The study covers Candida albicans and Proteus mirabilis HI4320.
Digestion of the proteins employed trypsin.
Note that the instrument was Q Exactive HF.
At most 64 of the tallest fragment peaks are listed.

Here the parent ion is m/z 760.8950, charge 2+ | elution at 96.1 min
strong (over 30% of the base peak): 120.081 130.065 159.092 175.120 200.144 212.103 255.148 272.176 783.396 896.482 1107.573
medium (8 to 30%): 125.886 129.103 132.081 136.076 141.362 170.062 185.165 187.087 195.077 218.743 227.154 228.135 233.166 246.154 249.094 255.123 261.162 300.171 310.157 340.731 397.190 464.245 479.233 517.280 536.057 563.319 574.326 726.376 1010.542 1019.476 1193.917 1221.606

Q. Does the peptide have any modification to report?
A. The answer is no.

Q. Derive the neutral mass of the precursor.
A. It comes to 1519.775 Da, via (m/z − 1.00728) × 2.

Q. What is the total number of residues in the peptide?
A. Residues: 13.

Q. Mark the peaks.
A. y1 at 175.120; y4 at 464.245; y5 at 563.319; y6 at 726.376; y7 at 783.396; y8 at 896.482; y9 at 1010.542; y10 at 1107.573; y11 at 1221.606; b2 at 300.171; b3-NH3 at 397.190; a2 at 272.176; internal NP at 212.103; internal LN at 228.135; imm. Y at 136.076; imm. W at 159.092

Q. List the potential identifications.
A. WLNPNLGYVTTSR [very high]

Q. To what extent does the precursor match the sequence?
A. Since the calculated m/z is 760.8964, the error works out to -1.9 ppm.

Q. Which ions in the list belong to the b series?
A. b2.